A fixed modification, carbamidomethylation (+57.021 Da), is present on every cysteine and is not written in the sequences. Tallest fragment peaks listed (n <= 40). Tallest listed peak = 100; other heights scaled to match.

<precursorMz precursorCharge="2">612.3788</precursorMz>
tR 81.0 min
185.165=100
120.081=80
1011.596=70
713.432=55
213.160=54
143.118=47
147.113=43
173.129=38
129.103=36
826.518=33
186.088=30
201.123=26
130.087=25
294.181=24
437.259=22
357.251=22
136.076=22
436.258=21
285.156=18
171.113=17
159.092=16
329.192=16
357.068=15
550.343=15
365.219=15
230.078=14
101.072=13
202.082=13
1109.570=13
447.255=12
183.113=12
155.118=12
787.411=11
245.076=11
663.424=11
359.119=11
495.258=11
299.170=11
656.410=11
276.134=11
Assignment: IVGQLGTILGPR - strong, 90%
Elemental formula: C55H98N16O15; Precursor mass error: +2.7 ppm; Explained intensity: 37%; Backbone bonds with an ion: 5 of 11; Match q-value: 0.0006; Residues whose order the peaks leave open: I1-V2, G3-Q4, T7-L9, G10-R12
Peaks accounted for: 185.165 -> a2, 1011.596 -> y10, 713.432 -> y7, 213.160 -> b2, 826.518 -> y8, 285.156 -> internal-VGQ, 329.192 -> y3, 101.072 -> immonium Q, 299.170 -> internal-GQL, 656.410 -> y6

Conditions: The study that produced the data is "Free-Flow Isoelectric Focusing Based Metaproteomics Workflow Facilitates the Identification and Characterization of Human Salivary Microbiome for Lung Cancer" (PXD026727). The peptides come from proteins digested with trypsin. The instrument was Q Exactive Plus, and the fragmentation method was HCD.